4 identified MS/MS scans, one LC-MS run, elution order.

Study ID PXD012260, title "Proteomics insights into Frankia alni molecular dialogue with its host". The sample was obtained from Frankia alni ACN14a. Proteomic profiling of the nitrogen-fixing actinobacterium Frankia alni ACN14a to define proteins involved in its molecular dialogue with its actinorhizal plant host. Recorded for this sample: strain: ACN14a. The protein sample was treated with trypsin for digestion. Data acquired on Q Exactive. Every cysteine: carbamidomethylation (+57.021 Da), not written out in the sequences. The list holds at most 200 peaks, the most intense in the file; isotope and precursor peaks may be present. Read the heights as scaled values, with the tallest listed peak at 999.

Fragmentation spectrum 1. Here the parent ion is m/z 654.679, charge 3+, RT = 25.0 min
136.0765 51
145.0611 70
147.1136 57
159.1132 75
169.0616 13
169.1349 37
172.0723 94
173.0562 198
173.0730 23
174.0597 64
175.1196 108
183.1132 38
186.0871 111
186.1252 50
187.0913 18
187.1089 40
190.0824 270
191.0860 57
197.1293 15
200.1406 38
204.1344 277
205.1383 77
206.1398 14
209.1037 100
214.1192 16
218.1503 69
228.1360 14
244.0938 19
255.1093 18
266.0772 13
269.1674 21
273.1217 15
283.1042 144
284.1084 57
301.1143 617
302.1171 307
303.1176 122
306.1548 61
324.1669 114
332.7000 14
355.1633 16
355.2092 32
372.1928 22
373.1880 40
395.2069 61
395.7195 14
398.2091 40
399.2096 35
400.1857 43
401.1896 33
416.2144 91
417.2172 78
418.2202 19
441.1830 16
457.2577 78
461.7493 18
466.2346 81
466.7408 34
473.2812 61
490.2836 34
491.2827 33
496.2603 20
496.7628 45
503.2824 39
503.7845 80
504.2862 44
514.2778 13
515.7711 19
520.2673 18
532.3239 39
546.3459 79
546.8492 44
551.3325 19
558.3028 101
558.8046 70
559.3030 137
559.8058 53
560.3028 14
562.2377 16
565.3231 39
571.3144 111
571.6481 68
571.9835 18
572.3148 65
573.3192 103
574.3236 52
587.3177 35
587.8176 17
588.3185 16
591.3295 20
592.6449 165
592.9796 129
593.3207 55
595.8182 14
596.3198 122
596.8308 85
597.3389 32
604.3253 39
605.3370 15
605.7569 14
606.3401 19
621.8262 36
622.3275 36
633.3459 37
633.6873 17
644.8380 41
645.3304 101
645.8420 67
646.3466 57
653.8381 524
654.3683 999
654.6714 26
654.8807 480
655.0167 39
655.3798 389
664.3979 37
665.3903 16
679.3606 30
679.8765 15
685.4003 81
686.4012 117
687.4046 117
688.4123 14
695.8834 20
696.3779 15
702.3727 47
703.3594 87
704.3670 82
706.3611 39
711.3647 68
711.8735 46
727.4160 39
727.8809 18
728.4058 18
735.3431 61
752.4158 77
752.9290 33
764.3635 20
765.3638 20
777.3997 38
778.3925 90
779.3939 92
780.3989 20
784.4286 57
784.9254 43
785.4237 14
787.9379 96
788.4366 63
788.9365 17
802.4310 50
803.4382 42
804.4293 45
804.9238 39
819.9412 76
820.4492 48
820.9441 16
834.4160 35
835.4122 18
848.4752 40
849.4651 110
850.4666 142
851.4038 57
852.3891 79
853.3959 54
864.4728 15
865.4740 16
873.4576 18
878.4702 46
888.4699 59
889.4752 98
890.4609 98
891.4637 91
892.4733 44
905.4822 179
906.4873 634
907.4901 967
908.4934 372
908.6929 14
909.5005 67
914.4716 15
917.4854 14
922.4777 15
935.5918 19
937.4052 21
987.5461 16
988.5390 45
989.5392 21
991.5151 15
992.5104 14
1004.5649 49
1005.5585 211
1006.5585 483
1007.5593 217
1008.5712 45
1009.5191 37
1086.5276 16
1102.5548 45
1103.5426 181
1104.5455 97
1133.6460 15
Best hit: SVHAIM(ox)DEVGTRVPVHAK
Chance of being right: 90%
Chemical formula: C84H140N26O26S; Calculated mass: 1961.0153 Da; Observed mass: 1961.015 Da
Annotation:
- y1, 147.1136
- y2, 218.1503
- y3, 355.2092
- y5, 551.3325
- y10++, 532.3239
- y13++, 727.8809
- y14++, 784.4286
- y15++, 819.9412
- y16++, 888.4699
- y16+++, 592.6449
- b2, 187.1089
- b3, 324.1669
- b4, 395.2069
- b13++, 706.3611
- b15++, 804.4293
- y2-H2O, 200.1406
- y12-NH3++, 645.8420
- y13-CH4SO++, 695.8834
- y15-CH4SO++, 787.9379
- b3-H2O, 306.1548
- b5-H2O, 490.2836
- b6-CH4SO, 591.3295
- a2, 159.1132
- precursor-CH4SO+++, 633.3459
- y16+++ isotope, 592.9796
- y12-NH3++ isotope, 646.3466
- y14++ isotope, 784.9254
- y14++ 2nd isotope, 785.4237
- y15-CH4SO++ isotope, 788.4366
- y15-CH4SO++ 2nd isotope, 788.9365
- b15++ isotope, 804.9238
- y15++ isotope, 820.4492
- y15++ 2nd isotope, 820.9441
Likely also present: RGHTLVSGGGSVSCMGAVAR/3 at m/z 653.66, with y1 175.1196, b5 565.3231, y6 604.3253, b6 664.3979, y7 764.3635, b9 865.4740, b11 1009.5191

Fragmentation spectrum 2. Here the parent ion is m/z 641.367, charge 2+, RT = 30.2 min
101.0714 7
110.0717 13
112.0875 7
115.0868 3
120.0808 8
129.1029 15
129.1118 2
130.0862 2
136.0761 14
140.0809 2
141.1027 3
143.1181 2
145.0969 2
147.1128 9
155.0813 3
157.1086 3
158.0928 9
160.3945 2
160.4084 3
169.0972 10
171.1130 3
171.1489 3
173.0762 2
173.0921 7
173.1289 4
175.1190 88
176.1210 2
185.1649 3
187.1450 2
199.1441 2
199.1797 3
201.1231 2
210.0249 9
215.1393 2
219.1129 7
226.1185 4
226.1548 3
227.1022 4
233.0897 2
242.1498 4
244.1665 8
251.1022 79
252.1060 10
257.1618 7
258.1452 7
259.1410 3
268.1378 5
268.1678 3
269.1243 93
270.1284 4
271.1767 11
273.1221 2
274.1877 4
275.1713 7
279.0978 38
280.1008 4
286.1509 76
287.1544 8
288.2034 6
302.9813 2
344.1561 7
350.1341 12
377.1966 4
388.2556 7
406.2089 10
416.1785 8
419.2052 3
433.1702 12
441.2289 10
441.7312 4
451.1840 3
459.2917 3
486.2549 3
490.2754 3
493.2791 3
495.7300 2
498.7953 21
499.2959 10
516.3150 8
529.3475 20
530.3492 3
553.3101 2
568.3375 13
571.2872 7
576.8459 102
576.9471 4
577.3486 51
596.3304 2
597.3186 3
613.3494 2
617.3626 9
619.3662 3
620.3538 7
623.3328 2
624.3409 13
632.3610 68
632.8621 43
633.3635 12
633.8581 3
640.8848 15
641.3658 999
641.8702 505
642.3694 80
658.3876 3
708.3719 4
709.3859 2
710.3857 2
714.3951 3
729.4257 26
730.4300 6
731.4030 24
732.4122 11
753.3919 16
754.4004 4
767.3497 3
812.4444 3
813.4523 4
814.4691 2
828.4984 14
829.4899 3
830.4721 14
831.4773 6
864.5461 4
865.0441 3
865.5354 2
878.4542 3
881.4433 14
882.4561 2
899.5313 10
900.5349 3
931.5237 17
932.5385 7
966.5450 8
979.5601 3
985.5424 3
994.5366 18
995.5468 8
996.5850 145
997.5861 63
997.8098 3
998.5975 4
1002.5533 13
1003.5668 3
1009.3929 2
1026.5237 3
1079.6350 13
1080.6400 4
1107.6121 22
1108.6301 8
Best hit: ERPAVAEQLIR
Chance of being right: 99%
Chemical formula: C55H96N18O17; Calculated mass: 1280.7201 Da; Observed mass: 1280.719 Da
Annotation:
- y1, 175.1190
- y2, 288.2034
- y4, 529.3475
- y5, 658.3876
- y6, 729.4257
- y7, 828.4984
- y8, 899.5313
- y9, 996.5850
- y9++, 498.7953
- y10++, 576.8459
- b2, 286.1509
- b5, 553.3101
- b6, 624.3409
- b7, 753.3919
- b7++, 377.1966
- b8, 881.4433
- b8++, 441.2289
- b9, 994.5366
- b10, 1107.6121
- y1-H2O, 157.1086
- y1-NH3, 158.0928
- y2-NH3, 271.1767
- y9-NH3, 979.5601
- y9-NH3++, 490.2754
- y10-NH3++, 568.3375
- b2-H2O, 268.1378
- b2-NH3, 269.1243
- precursor-H2O++, 632.3610
- precursor++, 641.3658
- int PA-CO, 141.1027
- int AV-CO, 143.1181
- int PA, 169.0972
- int AV, 171.1130
- int QL, 242.1498
- int PAV, 268.1678
- Imm-Q, 101.0714
- Imm-R-NH3, 112.0875
- Imm-R, 129.1118
- y1 isotope, 176.1210
- b2-NH3 isotope, 270.1284
- b2 isotope, 287.1544
- b8++ isotope, 441.7312
- y9++ isotope, 499.2959
- y4 isotope, 530.3492
- y10++ isotope, 577.3486
- precursor-H2O++ isotope, 632.8621
- precursor-H2O++ 2nd isotope, 633.3635
- precursor++ isotope, 641.8702
- precursor++ 2nd isotope, 642.3694
- y6 isotope, 730.4300
- b7 isotope, 754.4004
- y8 isotope, 900.5349
- b9 isotope, 995.5468
- y9 isotope, 997.5861
- y9 2nd isotope, 998.5975

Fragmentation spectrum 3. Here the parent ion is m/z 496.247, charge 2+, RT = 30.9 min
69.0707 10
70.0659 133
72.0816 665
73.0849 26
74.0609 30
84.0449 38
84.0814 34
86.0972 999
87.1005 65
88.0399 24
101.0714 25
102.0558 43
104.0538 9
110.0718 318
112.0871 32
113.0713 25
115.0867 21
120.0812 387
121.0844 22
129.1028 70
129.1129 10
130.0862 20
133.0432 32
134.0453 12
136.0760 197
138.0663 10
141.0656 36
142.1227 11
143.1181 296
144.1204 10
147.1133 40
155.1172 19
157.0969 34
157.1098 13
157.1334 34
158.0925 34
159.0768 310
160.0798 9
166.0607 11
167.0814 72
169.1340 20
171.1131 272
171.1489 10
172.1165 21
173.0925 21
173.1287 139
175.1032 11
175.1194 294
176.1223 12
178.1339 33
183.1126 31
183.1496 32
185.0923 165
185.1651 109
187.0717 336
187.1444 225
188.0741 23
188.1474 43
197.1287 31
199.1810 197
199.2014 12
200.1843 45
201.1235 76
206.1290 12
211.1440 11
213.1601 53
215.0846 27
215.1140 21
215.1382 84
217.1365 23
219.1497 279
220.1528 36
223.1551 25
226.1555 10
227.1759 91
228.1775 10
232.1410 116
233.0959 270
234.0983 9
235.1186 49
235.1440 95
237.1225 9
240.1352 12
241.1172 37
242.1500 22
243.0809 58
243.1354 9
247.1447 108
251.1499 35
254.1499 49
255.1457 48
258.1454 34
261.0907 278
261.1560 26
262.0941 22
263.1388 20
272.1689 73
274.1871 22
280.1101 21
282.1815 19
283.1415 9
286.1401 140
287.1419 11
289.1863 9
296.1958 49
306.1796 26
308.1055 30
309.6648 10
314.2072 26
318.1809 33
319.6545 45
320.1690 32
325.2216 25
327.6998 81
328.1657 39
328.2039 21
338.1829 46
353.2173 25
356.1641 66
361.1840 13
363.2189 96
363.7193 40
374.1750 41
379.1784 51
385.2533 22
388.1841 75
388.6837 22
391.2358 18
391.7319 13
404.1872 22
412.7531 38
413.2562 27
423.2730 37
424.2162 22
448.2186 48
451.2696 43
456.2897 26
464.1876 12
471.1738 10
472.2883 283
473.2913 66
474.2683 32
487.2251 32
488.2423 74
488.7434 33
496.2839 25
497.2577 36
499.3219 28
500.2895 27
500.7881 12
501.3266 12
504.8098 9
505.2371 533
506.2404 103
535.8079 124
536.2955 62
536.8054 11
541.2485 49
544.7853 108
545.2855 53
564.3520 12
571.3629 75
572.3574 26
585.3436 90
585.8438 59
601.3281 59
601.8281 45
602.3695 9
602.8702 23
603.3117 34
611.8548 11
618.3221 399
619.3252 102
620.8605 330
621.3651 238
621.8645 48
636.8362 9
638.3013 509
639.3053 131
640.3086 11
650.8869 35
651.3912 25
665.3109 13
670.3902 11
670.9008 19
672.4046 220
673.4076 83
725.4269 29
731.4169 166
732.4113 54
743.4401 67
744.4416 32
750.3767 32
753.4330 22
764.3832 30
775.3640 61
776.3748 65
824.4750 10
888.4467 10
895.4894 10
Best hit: EMILGSEGR
Chance of being right: 99%
Chemical formula: C40H70N12O15S; Calculated mass: 990.4804 Da; Observed mass: 990.479 Da
Annotation:
- y1, 175.1194
- y2, 232.1410
- y3, 361.1840
- y4, 448.2186
- y5, 505.2371
- y6, 618.3221
- y6++, 309.6648
- b2, 261.0907
- b3, 374.1750
- y1-H2O, 157.1098
- y1-NH3, 158.0925
- y2-NH3, 215.1140
- y5-H2O, 487.2251
- b2-H2O, 243.0809
- b3-H2O, 356.1641
- a1, 102.0558
- a2, 233.0959
- int LGS-H2O, 240.1352
- int LGS, 258.1454
- Imm-E-H2O, 84.0449
- Imm-L/I, 86.0972
- Imm-M, 104.0538
- Imm-R-NH3, 112.0871
- Imm-R, 129.1129
- Imm-L/I isotope, 87.1005
- y1 isotope, 176.1223
- a2 isotope, 234.0983
- b2 isotope, 262.0941
- y5 isotope, 506.2404
- y6 isotope, 619.3252

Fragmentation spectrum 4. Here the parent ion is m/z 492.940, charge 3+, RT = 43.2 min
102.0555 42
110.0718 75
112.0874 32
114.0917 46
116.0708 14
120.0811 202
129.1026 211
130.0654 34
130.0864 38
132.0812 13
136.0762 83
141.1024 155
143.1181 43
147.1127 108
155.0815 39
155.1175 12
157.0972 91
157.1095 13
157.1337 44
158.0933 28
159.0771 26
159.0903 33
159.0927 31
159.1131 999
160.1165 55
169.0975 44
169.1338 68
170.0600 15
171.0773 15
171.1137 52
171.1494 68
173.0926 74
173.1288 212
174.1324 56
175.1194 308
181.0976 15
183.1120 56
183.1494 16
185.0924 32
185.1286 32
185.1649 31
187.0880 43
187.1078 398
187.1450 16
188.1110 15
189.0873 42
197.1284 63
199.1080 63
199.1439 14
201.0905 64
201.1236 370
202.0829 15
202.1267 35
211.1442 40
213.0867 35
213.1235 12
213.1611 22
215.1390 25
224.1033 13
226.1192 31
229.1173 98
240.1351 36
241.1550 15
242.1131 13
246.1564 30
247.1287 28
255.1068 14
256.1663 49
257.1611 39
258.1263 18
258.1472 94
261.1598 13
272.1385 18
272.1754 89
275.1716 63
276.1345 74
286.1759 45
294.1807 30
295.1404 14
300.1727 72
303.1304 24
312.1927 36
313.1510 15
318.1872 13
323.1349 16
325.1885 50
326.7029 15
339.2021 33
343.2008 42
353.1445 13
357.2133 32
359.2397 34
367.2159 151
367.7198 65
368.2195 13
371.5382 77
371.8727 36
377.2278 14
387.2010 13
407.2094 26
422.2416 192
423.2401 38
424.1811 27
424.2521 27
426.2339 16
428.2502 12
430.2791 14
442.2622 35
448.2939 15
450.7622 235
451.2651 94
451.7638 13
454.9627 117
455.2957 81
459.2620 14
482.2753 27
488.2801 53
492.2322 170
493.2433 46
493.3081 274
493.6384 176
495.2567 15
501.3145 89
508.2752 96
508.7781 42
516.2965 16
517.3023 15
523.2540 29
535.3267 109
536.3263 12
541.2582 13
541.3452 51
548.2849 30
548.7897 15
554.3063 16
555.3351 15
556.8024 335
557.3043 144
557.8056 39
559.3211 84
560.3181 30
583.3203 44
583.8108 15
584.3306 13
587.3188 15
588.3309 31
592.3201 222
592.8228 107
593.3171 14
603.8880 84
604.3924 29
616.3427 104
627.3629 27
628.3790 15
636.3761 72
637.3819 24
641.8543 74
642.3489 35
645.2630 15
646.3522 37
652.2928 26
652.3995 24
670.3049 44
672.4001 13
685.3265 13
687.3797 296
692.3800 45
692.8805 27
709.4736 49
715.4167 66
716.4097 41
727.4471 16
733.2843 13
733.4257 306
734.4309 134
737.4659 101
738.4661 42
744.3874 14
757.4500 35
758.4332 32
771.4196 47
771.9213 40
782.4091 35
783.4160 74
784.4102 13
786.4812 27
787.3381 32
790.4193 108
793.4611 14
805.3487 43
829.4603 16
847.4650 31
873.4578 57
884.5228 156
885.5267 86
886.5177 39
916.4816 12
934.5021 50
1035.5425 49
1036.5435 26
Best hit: SVVGVTSNPTIFQK
Chance of being right: 99%
Chemical formula: C66H109N17O21; Calculated mass: 1475.7984 Da; Observed mass: 1475.798 Da
Annotation:
- y1, 147.1127
- y2, 275.1716
- y3, 422.2416
- y4, 535.3267
- y5, 636.3761
- y6, 733.4257
- y6++, 367.2159
- y7, 847.4650
- y8, 934.5021
- y9, 1035.5425
- b2, 187.1078
- b3, 286.1759
- b4, 343.2008
- b5, 442.2622
- b8, 744.3874
- y1-H2O, 129.1026
- y1-NH3, 130.0864
- y2-H2O, 257.1611
- y2-NH3, 258.1472
- y6-H2O, 715.4167
- y6-NH3, 716.4097
- y7-H2O, 829.4603
- y8-H2O, 916.4816
- y11-H2O++, 587.3188
- b2-H2O, 169.0975
- b4-H2O, 325.1885
- b5-H2O, 424.2521
- a2, 159.1131
- int VVG, 256.1663
- int PTI-H2O, 294.1807
- int NPT-H2O, 295.1404
- int TSN, 303.1304
- int PTI, 312.1927
- int NPT, 313.1510
- int VGVT, 357.2133
- int NPTI, 426.2339
- int PTIF, 459.2620
- Imm-F, 120.0811
- a2 isotope, 160.1165
- b2 isotope, 188.1110
- y6++ isotope, 367.7198
- y6++ 2nd isotope, 368.2195
- y4 isotope, 536.3263
- y5 isotope, 637.3819
- y6 isotope, 734.4309
- y9 isotope, 1036.5435
Likely also present: LWADAIAAR/2 at m/z 493.78, with y1 175.1194, y2 246.1564, b2 300.1727, y4 430.2791, y5 501.3145, y6 616.3427, y7 687.3797, y8 873.4578